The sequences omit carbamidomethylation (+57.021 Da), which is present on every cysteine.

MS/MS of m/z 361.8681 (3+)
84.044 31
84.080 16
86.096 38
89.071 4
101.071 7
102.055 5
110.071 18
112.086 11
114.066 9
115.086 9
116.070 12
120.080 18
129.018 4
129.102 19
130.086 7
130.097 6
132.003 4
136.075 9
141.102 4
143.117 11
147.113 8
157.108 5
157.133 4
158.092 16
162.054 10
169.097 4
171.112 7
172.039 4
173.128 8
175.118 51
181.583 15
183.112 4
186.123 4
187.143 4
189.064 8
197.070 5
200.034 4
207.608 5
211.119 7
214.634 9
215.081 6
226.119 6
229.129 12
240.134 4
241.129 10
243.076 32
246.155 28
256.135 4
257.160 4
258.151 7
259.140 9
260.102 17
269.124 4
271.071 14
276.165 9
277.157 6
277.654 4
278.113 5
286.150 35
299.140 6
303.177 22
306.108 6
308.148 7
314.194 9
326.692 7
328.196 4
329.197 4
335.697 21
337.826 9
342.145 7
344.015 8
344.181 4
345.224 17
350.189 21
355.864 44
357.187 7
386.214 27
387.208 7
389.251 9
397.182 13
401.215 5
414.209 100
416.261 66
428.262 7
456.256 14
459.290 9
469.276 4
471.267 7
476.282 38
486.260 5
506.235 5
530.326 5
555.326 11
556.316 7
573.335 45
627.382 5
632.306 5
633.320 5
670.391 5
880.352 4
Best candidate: REQPPSLTR [99%]
Theoretical neutral mass: 1082.5833 Da
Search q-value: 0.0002
Source protein: Coagulation factor XII (F12, P00748)
Protein positions: 345-353
Organism: Homo sapiens
Precursor neutral mass: 1082.582 Da
Residues the ladder does not order: R1-E2
Assigned peaks: 414.209 [b3] | 175.118 [y1] | 573.335 [y5] | 355.864 [prec-H2O 3+] | 476.282 [y4] | 86.096 [L/I immonium] | 286.150 [b2] | 84.044 [E-H2O immonium] | 386.214 [a3] | 335.697 [y6 2+] | 158.092 [y1-NH3] | 397.182 [b3-NH3] | 112.086 [R-NH3 immonium] | 555.326 [y5-H2O] | 389.251 [y3] | 276.165 [y2] | 259.140 [y2-NH3] | 326.692 [y6-H2O 2+] | 101.071 [Q immonium] | 226.119 [int QP] | 207.608 [b3 2+] | 157.108 [y1-H2O] | 102.055 [E immonium] | 670.391 [y6] | 256.135 [b4 2+] | 186.123 [y3-H2O 2+] | 269.124 [b2-NH3]

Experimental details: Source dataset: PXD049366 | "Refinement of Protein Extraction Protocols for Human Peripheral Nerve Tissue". The sample derives from Homo sapiens. Sample details: material: sural nerve tissue, fresh frozen; extract: RIPA buffer, Bullet Blender. The proteins were cleaved with trypsin. Run on Orbitrap Eclipse, fragmented with HCD.